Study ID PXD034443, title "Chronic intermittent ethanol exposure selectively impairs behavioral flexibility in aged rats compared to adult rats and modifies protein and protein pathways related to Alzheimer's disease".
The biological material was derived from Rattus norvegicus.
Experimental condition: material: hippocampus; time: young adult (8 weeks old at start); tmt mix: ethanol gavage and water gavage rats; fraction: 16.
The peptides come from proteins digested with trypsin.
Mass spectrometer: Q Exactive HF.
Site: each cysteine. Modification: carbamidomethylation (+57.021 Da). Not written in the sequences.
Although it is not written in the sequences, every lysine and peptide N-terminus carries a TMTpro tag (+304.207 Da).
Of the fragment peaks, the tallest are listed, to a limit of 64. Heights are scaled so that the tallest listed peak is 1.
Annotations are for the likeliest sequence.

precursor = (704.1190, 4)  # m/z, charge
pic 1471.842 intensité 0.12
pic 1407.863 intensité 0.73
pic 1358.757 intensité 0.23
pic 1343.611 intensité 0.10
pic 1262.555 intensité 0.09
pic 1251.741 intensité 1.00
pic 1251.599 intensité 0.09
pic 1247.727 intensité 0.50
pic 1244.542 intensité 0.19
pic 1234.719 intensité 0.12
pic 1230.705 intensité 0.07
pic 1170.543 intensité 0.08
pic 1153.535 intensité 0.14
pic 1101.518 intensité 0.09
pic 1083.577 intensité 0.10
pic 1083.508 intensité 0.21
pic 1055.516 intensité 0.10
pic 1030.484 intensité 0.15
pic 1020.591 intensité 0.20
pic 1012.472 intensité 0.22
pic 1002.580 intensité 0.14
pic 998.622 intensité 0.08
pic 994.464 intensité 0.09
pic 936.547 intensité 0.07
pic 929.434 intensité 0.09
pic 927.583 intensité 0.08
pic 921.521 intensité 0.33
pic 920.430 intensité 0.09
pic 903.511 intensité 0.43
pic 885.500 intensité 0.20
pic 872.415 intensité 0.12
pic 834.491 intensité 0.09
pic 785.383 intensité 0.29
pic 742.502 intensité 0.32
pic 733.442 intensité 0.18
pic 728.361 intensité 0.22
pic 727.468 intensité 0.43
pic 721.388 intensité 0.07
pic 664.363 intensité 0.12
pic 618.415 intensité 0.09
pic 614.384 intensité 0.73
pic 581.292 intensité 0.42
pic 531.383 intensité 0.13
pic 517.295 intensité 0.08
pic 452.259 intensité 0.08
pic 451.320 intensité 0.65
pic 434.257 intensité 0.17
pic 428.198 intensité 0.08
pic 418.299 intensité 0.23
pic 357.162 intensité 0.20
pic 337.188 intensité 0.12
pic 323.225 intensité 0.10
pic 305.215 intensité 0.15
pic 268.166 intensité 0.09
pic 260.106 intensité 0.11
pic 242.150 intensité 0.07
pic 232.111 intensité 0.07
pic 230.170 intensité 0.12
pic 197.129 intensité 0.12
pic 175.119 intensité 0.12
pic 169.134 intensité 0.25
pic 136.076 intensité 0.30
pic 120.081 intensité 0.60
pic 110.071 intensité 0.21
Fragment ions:
451.32 y1 +K
614.38 y2 +Y
727.47 y3 +L
927.58 y5 +SI
998.62 y6 +A
434.26 b1 +E
581.29 b2 +M(ox)
728.36 b3 +F
785.38 b4 +G
872.42 b5 +S
929.43 b6 +G
1030.48 b7 +T
1101.52 b8 +A
517.30 b2-CH4SO
664.36 b3-CH4SO
721.39 b4-CH4SO
1012.47 b7-H2O
1083.51 b8-H2O
268.17 int(PVA)
357.16 int(VCP)
428.20 int(CPVA)
120.08 immonium F
136.08 immonium Y
305.22 cleaved tag
Proposed sequence: EM(ox)FGSGTACVVCPVASILYK [high, 99%]
Modified residues: oxidation on M2; Calculated monoisotopic mass: 2812.4459 Da; Error: +0.4 ppm; Matched intensity: 43%; Bond coverage: 13 of 19